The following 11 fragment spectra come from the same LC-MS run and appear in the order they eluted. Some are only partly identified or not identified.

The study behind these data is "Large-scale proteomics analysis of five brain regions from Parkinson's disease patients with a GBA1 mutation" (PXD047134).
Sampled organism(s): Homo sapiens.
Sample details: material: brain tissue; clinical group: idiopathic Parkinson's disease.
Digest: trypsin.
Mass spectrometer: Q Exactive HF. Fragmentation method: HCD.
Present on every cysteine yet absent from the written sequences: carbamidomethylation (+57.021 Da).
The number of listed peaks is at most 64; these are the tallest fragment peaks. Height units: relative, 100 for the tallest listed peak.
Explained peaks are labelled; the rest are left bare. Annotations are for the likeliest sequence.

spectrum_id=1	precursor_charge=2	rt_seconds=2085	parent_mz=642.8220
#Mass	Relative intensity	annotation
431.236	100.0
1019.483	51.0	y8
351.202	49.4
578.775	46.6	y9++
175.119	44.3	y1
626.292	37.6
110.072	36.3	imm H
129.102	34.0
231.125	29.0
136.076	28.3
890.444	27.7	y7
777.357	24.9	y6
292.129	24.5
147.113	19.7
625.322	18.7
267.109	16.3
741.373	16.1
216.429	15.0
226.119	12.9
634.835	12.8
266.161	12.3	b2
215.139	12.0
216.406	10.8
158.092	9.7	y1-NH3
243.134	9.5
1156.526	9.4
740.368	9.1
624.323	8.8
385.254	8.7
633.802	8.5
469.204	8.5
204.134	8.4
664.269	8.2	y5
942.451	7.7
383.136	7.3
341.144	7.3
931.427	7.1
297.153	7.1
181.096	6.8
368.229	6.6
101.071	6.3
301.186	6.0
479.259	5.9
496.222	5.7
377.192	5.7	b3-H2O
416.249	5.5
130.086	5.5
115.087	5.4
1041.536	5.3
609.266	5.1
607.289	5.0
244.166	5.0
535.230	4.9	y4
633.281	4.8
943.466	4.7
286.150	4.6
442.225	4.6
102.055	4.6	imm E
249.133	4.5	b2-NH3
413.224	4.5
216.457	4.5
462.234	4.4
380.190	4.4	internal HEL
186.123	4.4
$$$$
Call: KHELLEEACR, probability 99%
Mods: only the fixed ones
Elemental formula: C53H89N17O18S
Share of listed intensity explained: 30%
Bonds covered: 7 of 9
Measured neutral mass: 1283.629 Da

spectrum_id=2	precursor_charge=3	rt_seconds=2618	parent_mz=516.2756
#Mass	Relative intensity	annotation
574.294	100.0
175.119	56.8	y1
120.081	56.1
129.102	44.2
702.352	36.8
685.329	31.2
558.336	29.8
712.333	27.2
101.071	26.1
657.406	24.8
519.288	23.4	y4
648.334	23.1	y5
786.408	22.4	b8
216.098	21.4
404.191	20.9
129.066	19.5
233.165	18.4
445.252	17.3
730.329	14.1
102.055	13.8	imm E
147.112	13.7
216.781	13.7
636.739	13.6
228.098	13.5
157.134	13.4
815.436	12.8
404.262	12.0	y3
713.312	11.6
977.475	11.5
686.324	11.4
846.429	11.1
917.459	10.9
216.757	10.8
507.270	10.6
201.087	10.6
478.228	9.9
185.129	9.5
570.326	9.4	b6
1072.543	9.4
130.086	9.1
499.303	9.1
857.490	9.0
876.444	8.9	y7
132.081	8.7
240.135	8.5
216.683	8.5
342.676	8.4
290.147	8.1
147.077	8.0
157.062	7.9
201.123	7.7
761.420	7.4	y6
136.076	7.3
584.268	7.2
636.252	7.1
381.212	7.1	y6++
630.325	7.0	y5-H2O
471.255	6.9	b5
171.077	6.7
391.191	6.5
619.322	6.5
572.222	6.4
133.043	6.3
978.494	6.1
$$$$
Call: KGPSTVTDLEDTKR, probability 99%
Mods: none
Elemental formula: C64H111N19O25
Share of listed intensity explained: 19%
Bonds covered: 8 of 13
Measured neutral mass: 1545.805 Da
Further peaks fit a co-eluting peptide: TNEKEQLQGLNDR (3+), giving b2 216.098, y2 290.147, y3 404.191, y5 574.294, y6 702.352, y7 815.436, y9 1072.543

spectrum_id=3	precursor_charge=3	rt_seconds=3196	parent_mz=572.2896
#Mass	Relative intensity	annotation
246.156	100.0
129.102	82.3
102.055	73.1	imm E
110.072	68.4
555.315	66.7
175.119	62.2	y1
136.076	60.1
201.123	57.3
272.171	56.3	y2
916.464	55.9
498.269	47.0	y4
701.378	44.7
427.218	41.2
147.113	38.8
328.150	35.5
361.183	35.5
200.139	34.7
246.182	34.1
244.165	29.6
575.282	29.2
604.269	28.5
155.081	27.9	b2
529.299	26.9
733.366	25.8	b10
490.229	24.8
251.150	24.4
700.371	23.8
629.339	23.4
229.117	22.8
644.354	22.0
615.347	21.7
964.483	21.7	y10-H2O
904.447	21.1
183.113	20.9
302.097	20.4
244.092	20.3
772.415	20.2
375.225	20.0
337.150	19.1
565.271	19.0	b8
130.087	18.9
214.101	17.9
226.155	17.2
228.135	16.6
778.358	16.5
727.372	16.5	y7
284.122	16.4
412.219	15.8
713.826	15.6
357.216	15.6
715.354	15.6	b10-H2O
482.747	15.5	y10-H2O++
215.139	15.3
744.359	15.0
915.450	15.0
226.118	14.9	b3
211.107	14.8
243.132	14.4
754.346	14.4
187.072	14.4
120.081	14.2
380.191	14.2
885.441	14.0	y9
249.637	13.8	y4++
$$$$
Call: GPAGAGPGPAPGTGTAPEPR, probability 90%
Mods: none
Elemental formula: C73H115N23O25
Share of listed intensity explained: 23%
Bonds covered: 9 of 19
Measured neutral mass: 1713.847 Da
Further peaks fit a co-eluting peptide: KPDAYTEQLHNEEENEDAR (4+), giving b2 226.155, y2 246.156, y3 361.183, b4 412.219, b5 575.282, y5 604.269

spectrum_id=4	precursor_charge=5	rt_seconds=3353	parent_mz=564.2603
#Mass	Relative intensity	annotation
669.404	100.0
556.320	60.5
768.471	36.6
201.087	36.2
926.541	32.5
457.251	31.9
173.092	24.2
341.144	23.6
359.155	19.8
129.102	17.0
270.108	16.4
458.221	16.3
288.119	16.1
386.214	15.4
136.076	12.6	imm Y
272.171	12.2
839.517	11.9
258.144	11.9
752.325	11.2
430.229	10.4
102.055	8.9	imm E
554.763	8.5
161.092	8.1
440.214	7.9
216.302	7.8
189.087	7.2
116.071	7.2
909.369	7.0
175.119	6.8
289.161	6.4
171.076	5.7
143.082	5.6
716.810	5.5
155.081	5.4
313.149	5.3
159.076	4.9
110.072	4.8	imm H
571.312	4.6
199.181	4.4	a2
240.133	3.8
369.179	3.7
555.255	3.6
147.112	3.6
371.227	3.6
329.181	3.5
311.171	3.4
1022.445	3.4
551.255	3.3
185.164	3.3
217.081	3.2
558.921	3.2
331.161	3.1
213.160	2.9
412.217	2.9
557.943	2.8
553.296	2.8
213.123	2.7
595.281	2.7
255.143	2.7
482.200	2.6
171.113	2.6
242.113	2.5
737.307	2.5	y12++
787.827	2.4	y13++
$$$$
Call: LLKPGEEPSEYTDEEDTKDHNKQD, probability 60%
Measured neutral mass: 2816.265 Da
Further peaks fit a co-eluting peptide: AESAVIVANPR (2+), giving y1 175.119, b2 201.087, y2 272.171, b3 288.119, b4 359.155, y3 386.214, y4 457.251, y5 556.320, b6 571.312, y6 669.404, y7 768.471, y9 926.541

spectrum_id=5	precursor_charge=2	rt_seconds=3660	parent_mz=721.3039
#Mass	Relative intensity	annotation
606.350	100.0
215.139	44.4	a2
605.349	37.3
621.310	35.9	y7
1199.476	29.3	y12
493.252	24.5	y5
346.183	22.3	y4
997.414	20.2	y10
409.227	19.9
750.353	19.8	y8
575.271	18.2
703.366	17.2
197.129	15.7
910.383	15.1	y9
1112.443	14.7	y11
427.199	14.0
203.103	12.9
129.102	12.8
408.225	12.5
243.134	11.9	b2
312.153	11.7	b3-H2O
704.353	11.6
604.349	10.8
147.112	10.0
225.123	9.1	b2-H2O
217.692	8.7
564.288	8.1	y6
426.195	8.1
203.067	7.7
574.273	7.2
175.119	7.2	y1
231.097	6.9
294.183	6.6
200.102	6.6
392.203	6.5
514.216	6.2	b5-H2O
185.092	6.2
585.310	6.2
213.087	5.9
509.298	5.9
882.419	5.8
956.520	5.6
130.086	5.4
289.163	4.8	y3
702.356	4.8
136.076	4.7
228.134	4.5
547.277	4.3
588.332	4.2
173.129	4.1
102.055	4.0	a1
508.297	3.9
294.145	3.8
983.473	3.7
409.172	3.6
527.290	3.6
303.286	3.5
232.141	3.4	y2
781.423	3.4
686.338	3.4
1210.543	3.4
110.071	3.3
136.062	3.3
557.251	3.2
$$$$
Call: ELSDSCEGAFGGGR, probability 99%
Mods: only the fixed ones
Elemental formula: C57H88N18O24S
Share of listed intensity explained: 39%
Bonds covered: 12 of 13
Measured neutral mass: 1440.593 Da

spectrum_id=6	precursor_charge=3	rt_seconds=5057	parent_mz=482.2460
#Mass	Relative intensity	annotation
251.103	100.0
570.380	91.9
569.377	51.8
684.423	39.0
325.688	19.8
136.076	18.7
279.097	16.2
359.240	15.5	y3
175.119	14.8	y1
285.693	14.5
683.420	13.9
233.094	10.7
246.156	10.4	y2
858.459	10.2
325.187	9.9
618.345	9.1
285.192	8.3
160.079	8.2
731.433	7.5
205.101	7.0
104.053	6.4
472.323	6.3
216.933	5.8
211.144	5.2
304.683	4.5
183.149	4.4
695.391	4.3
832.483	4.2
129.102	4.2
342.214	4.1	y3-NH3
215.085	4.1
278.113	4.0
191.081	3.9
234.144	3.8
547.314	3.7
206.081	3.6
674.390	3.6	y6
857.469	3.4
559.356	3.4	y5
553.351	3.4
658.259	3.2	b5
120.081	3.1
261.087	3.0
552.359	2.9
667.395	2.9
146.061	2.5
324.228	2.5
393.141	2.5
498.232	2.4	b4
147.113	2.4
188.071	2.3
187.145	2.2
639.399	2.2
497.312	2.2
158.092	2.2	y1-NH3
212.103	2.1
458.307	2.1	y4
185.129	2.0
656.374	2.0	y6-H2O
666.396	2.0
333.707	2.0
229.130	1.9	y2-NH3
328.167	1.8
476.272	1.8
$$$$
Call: ERPDCLDTVLAR, probability 90%
Mods: only the fixed ones
Elemental formula: C59H101N19O21S
Share of listed intensity explained: 11%
Bonds covered: 8 of 11
Measured neutral mass: 1443.716 Da
Further peaks fit a co-eluting peptide: DYNPLLAR (2+), giving b2 279.097, b3 393.141, y4 472.323, y5 569.377, y6 683.420

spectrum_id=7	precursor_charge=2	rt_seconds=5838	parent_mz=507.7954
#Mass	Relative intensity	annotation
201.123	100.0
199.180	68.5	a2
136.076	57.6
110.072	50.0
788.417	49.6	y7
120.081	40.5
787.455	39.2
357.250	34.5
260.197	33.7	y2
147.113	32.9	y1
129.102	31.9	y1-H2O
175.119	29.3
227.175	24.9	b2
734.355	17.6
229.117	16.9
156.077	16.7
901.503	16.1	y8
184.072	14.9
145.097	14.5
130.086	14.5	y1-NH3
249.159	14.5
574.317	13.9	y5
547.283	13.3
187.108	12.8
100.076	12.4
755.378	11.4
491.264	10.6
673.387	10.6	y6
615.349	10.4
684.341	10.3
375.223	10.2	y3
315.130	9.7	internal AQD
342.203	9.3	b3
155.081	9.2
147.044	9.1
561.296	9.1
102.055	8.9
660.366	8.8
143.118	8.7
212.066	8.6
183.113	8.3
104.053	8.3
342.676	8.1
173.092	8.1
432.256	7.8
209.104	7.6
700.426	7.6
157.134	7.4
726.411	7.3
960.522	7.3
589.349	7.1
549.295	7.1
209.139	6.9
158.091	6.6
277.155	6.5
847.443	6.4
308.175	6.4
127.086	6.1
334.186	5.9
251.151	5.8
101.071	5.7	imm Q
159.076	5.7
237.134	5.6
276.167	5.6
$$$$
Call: ILDVAQDLK, probability 99%
Mods: none
Elemental formula: C45H79N11O15
Share of listed intensity explained: 31%
Bonds covered: 7 of 8
Measured neutral mass: 1013.576 Da

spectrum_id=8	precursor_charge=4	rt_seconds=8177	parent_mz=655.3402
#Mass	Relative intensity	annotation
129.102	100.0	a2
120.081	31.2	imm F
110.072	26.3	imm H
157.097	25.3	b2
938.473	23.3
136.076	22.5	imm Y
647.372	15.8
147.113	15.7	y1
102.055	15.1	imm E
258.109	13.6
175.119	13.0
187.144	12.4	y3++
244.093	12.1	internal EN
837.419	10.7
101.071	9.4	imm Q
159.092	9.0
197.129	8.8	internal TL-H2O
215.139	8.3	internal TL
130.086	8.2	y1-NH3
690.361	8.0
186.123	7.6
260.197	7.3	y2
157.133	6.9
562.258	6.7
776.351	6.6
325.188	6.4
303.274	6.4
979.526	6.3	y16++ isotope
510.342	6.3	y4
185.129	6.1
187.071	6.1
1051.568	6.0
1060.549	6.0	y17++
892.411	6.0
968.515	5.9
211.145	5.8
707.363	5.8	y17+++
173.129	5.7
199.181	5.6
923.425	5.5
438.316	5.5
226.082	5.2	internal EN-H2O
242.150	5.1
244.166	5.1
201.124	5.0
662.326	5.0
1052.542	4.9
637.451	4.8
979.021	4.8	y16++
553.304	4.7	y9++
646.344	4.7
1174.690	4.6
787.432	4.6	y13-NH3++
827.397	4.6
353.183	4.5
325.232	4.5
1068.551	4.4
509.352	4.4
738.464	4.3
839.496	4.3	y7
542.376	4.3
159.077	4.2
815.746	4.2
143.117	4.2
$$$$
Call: GVENVYTQHQPFLHETLDHLIK, probability 90%
Mods: none
Elemental formula: C119H180N32O35
Share of listed intensity explained: 56%
Bonds covered: 9 of 21
Measured neutral mass: 2617.332 Da

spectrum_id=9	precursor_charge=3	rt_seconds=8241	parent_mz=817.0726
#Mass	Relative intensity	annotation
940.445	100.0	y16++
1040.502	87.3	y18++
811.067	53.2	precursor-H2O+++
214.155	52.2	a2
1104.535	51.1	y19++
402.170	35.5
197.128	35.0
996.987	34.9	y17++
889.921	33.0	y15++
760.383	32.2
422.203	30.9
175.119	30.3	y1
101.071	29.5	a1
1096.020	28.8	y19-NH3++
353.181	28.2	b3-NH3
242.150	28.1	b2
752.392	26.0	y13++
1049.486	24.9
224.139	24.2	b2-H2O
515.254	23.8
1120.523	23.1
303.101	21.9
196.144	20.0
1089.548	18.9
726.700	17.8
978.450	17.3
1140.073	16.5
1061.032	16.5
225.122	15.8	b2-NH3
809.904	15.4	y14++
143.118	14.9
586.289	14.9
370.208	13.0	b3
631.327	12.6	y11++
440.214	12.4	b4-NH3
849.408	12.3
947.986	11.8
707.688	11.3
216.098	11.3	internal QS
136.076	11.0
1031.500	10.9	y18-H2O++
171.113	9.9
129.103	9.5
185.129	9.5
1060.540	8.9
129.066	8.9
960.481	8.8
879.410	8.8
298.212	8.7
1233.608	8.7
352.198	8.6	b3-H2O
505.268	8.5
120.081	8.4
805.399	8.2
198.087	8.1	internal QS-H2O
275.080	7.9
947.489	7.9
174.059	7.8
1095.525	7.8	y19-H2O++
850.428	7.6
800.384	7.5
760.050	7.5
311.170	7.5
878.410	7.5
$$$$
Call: QLQSLTCDLESLRGTNESLER, probability 90%
Mods: only the fixed ones
Elemental formula: C99H169N31O39S
Share of listed intensity explained: 56%
Bonds covered: 9 of 20
Measured neutral mass: 2448.196 Da

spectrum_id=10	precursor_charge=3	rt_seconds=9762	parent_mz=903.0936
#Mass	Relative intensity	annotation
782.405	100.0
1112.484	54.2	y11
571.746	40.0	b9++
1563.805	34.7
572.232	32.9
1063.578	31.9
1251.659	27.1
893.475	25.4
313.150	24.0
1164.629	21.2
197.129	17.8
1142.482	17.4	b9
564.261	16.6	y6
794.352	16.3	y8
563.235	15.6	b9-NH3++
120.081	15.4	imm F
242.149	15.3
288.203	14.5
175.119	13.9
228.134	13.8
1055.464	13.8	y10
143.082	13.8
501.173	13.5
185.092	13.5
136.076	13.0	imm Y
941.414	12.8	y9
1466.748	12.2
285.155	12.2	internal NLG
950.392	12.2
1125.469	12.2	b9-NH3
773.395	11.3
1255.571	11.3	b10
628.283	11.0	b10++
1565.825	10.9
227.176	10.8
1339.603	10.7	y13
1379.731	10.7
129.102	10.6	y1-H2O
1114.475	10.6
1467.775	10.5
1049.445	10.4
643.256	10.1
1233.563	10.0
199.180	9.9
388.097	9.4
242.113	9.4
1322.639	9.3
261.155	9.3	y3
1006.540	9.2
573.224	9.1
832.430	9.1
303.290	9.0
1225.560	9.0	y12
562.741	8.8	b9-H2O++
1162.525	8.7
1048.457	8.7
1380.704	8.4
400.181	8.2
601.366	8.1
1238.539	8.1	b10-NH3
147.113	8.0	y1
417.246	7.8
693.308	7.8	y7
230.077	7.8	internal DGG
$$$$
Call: QNHYQELNDILNLGNFTESTDGGK, probability 99%
Mods: none
Elemental formula: C115H175N33O43
Share of listed intensity explained: 34%
Bonds covered: 12 of 23
Measured neutral mass: 2706.259 Da
Further peaks fit a co-eluting peptide: AAVPSGASTGIYEALELR (2+), giving b2 143.082, y1 175.119, b3 242.149, y2 288.203, y3 417.246, y5 601.366, y7 893.475, y9 1063.578, y10 1164.629, y11 1251.659, y14 1466.748, y15 1563.805

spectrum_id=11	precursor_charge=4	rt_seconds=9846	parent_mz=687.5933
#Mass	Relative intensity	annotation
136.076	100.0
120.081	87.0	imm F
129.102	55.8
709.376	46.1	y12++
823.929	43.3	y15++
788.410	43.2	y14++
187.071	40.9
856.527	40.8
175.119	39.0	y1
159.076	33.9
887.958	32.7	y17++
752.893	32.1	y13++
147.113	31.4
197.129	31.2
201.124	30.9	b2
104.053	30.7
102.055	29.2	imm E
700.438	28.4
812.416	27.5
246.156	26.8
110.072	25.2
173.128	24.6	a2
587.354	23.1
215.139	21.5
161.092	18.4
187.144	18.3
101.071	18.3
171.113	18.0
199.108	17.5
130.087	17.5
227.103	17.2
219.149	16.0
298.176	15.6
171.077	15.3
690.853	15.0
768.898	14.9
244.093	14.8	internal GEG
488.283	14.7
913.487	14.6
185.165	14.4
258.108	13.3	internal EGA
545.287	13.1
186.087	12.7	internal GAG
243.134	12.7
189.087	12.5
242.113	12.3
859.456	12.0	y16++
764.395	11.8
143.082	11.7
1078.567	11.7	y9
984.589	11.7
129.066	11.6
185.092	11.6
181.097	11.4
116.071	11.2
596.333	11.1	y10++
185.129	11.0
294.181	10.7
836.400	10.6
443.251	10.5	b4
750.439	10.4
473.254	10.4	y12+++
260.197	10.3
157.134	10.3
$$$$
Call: LSLESEGAGEGAAASPELSALEEAFRR, probability 90%
Mods: none
Elemental formula: C116H187N33O44
Share of listed intensity explained: 35%
Bonds covered: 11 of 26
Measured neutral mass: 2746.344 Da